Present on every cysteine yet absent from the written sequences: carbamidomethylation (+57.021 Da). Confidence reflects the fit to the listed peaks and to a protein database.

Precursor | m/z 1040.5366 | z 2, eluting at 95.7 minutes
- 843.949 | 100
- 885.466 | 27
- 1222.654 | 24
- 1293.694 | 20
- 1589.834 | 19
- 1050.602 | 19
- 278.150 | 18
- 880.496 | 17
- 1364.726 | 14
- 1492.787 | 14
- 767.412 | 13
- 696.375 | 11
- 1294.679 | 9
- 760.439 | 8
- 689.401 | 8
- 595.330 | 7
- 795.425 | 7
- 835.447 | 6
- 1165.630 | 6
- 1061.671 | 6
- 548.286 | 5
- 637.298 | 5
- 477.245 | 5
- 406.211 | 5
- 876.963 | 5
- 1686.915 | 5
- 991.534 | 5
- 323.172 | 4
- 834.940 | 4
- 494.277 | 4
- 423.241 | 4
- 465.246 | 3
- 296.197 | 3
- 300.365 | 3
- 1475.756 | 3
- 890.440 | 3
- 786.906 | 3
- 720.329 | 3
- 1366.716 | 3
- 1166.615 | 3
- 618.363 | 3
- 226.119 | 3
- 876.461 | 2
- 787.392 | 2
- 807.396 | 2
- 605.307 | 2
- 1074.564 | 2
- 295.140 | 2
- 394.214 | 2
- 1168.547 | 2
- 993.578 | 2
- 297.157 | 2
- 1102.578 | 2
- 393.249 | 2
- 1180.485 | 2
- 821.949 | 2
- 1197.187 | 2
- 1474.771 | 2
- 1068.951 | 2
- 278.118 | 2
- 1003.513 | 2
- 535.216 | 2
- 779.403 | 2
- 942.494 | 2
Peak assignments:
423.24,y3
494.28,y4
595.33,y5
696.38,y6
767.41,y7
880.50,y8
993.58,y9
1050.60,y10
1165.63,y11
1222.65,y12
1293.69,y13
1364.73,y14
1492.79,y15
1589.83,y16
795.43,y16^2
843.95,y17^2
406.21,y3-NH3
1474.77,y15-H2O
1475.76,y15-NH3
786.91,y16-NH3^2
834.94,y17-H2O^2
885.47,y18-H3PO4^2
296.20,b3-H3PO4
393.25,b4-H3PO4
618.36,b6-H3PO4
689.40,b7-H3PO4
760.44,b8-H3PO4
226.12,int. PQ
297.16,int. PQA
323.17,int. PPQ
465.25,int. PPQAA
835.45,y17-H2O^2 isotope
Candidates: {"VLT(ph)PPQAAGDGILATTANQR(+6)": "99%"}
Elemental formula: C79[13C]6H145N26O32P
Calculated mass: 2079.0457 Da
Explained intensity: 76%
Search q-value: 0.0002
Protein's organism: Homo sapiens
Neutral mass: 2079.059 Da

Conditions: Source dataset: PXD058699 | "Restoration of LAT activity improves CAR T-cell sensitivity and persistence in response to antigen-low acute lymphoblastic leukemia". This one is from Homo sapiens. Sample details: strain: Jurkat (CD22BBz CAR clone) co-incubated with NALM6; material: cells; time: 15 min co-incubation; extract: phosphopeptides (TiO2 and Fe-NTA enrichment); fraction: high pH fraction 11. Digestion protease: trypsin. The instrument in this experiment was Q Exactive HF-X; ions were fragmented by HCD.